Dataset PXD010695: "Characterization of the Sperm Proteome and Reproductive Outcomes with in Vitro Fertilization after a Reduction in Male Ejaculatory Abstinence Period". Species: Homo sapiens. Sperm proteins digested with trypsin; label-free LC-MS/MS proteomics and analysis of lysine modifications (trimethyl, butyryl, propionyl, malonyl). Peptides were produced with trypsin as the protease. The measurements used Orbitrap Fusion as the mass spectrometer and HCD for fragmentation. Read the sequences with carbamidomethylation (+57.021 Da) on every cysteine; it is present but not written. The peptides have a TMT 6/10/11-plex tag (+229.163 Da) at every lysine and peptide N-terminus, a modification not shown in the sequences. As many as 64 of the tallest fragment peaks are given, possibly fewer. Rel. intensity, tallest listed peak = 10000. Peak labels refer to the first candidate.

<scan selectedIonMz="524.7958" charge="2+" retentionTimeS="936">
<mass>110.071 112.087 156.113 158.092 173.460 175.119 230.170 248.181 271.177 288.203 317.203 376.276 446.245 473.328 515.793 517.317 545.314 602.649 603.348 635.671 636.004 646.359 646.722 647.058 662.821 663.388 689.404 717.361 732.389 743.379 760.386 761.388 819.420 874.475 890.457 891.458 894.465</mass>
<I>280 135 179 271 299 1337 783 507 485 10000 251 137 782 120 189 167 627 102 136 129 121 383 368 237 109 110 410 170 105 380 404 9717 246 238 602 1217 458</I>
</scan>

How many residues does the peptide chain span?
The peptide has 7 residues.

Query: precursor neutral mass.
A neutral mass of 1047.577 Da follows from (m/z − 1.00728) × 2.

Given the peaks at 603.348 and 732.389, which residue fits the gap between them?
The distance between the peaks is 129.041, which fits the residue mass of glutamate (E), 129.043.

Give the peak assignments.
175.119 (y(1) +R) | 288.203 (y(2) +L) | 603.348 (y(5) +VTD) | 732.389 (y(6) +E) | 317.203 (b(1) +S) | 446.245 (b(2) +E) | 545.314 (b(3) +V) | 646.359 (b(4) +T) | 761.388 (b(5) +D) | 874.475 (b(6) +L) | 158.092 (y(1)-NH3) | 271.177 (y(2)-NH3) | 743.379 (b(5)-H2O) | 517.317 (a(3)) | 515.793 (p-H2O++) | 112.087 (imm R-NH3) | 230.170 (whole tag)

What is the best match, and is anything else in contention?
{"SEVTDLR": "high"}

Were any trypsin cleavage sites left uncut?
No.

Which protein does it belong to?
Keratin, type I cytoskeletal 19 (KRT19, P08727), residues 294 to 300; number of other genes with the same peptide: 1.